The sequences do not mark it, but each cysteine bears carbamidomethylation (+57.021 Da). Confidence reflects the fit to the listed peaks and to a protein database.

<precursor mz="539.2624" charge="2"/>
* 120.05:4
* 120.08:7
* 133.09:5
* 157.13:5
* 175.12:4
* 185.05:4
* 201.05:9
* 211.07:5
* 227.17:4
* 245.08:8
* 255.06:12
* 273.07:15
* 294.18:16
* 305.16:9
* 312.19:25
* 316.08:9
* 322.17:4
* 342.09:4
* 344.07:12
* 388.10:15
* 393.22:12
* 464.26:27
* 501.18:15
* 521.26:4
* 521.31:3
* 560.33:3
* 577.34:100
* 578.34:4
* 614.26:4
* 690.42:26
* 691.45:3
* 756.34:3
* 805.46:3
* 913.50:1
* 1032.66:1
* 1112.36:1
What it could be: {"[+42.0106]-MVDLLECR": 0.90}
Modified residues: acetylation on the N-terminus | Theoretical neutral mass: 1076.4995 Da | Error: +10.0 ppm | Intensity explained: 63% | Cleavages seen: 5 of 7 | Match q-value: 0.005 | Source protein: Uncharacterized protein (Q570D8) | Protein positions: 1-8 | Observed mass: 1076.510 Da
Annotation:
- 175.12: y1
- 464.26: y3
- 577.34: y4
- 690.42: y5
- 805.46: y6
- 273.07: b2
- 388.10: b3
- 501.18: b4
- 614.26: b5
- 157.13: y1-H2O
- 560.33: y4-NH3
- 255.06: b2-H2O
- 245.08: a2
- 578.34: y4 iso1
- 691.45: y5 iso1

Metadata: The biological material was derived from Arabidopsis thaliana. Protein cleavage by trypsin. Which instrument? TripleTOF 5600. Expect fragment mass errors of up to 0.5 m/z.